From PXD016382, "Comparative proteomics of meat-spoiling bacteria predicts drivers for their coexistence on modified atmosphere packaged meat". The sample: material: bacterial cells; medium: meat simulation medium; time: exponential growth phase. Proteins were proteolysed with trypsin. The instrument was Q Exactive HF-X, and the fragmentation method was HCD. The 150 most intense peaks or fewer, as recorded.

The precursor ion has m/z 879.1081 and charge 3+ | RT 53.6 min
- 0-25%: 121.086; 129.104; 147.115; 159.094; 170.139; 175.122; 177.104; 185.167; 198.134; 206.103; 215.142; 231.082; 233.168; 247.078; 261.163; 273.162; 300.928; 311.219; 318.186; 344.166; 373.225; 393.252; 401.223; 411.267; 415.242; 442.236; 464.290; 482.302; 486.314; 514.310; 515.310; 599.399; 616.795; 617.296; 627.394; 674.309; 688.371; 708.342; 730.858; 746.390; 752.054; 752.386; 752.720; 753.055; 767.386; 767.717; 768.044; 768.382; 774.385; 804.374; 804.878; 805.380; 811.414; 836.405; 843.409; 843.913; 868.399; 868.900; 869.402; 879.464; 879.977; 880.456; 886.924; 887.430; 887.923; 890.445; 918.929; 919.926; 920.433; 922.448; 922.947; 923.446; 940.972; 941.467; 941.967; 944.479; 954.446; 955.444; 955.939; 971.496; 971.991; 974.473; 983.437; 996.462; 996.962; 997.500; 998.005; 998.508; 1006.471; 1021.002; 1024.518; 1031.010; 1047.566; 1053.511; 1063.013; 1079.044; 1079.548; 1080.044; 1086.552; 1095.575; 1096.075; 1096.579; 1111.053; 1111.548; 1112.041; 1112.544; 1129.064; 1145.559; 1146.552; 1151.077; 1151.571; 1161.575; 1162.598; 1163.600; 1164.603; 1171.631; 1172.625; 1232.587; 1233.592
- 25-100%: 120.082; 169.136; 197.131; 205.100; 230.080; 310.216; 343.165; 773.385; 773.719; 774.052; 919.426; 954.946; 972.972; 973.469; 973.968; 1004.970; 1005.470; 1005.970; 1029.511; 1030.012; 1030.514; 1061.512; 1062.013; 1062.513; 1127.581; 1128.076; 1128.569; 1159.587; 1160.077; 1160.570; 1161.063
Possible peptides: {"FGLPVITATQM(+15.99)LDSM(+15.99)EENPRPTR": 0.99}
Modifications: oxidation on M11 and oxidation on M15
Share of listed intensity explained: 64%
Cleavages seen: 15 of 22
From protein: Pyruvate kinase (pyk, A0AB35G0F5)
Residues: 271-293
Species: Leuconostoc gelidum
Order taken from the database: F1-G2, M15-R20, P21-T22
Peak annotations:
120.082 immonium F
121.086 immonium F 13C
175.122 y1
177.104 a2
205.100 b2
206.103 b2 13C
310.216 LPV internal
311.219 LPV internal 13C
318.186 b3
373.225 y3
411.267 PVIT internal
415.242 b4
482.302 PVITA internal
486.314 a5
514.310 b5
515.310 b5 13C
599.399 a6
616.795 y10++
617.296 y10++ 13C
627.394 b6
674.309 y11++
730.858 y12++
773.385 y20+++
773.719 y20+++ 13C
774.052 y20+++ 13C2
774.385 y20+++ 13C3
804.374 y13++
804.878 y13++ 13C
805.380 y13++ 13C2
836.405 y14-CH4SO++
868.399 y14++
868.900 y14++ 13C
869.402 y14++ 13C2
886.924 y15-CH4SO++
887.430 y15-CH4SO++ 13C
918.929 y15++
919.426 y15++ 13C
919.926 y15++ 13C2
920.433 y15++ 13C3
922.448 y16-CH4SO++
922.947 y16-CH4SO++ 13C
923.446 y16-CH4SO++ 13C2
954.446 y16++
954.946 y16++ 13C
955.444 y16++ 13C2
955.939 y16++ 13C3
972.972 y17-CH4SO++
973.469 y17-CH4SO++ 13C
973.968 y17-CH4SO++ 13C2
974.473 y17-CH4SO++ 13C3
996.462 y17-NH3++
996.962 y17-NH3++ 13C
1004.970 y17++
1005.470 y17++ 13C
1005.970 y17++ 13C2
1006.471 y17++ 13C3
1029.511 y18-CH4SO++
1030.012 y18-CH4SO++ 13C
1030.514 y18-CH4SO++ 13C2
1031.010 y18-CH4SO++ 13C3
1061.512 y18++
1062.013 y18++ 13C
1062.513 y18++ 13C2
1063.013 y18++ 13C3
1079.044 y19-CH4SO++
1079.548 y19-CH4SO++ 13C
1080.044 y19-CH4SO++ 13C2
1111.053 y19++
1111.548 y19++ 13C
1112.041 y19++ 13C2
1112.544 y19++ 13C3
1127.581 y20-CH4SO++
1128.076 y20-CH4SO++ 13C
1128.569 y20-CH4SO++ 13C2
1129.064 y20-CH4SO++ 13C3
1145.559 y9
1159.587 y20++
1232.587 y10
1233.592 y10 13C